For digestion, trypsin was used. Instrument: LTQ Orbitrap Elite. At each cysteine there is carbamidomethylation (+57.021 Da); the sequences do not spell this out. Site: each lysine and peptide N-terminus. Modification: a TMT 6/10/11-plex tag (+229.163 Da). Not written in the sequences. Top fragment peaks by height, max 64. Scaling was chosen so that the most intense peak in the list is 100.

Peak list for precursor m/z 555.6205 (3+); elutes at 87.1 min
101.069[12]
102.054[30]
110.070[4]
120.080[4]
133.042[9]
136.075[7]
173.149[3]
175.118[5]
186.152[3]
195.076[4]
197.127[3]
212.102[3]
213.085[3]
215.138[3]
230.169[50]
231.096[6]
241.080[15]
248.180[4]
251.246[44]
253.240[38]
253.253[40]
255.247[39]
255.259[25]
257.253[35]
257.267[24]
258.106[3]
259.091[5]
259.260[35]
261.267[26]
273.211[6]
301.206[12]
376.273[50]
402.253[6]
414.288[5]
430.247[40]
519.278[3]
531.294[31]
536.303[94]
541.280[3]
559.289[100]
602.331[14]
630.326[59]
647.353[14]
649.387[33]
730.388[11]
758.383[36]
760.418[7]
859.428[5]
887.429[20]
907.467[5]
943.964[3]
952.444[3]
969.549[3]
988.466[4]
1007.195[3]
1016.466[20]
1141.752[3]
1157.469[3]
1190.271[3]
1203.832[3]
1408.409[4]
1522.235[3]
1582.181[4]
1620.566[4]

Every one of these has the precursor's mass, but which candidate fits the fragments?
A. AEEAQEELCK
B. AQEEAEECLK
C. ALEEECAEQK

Answer A: AEEAQEELCK.

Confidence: 99%
Fragment assignments:
559.289: b3+
536.303: y2+
630.326: b4+
376.273: y1+
230.169: whole tag
430.247: b2+
758.383: b5+
649.387: y3+
531.294: a3+
102.054: imm. E
887.429: b6+
1016.466: b7+
241.080: EE-H2O internal
602.331: a4+
101.069: imm. Q
301.206: b1+
730.388: a5+
133.042: imm. C(cam)
760.418: y4-H2O+
402.253: a2+
231.096: EE-CO internal
273.211: a1+
859.428: a6+
907.467: y5+
259.091: EE internal
258.106: QE internal
519.278: y2-NH3+
541.280: b3-H2O+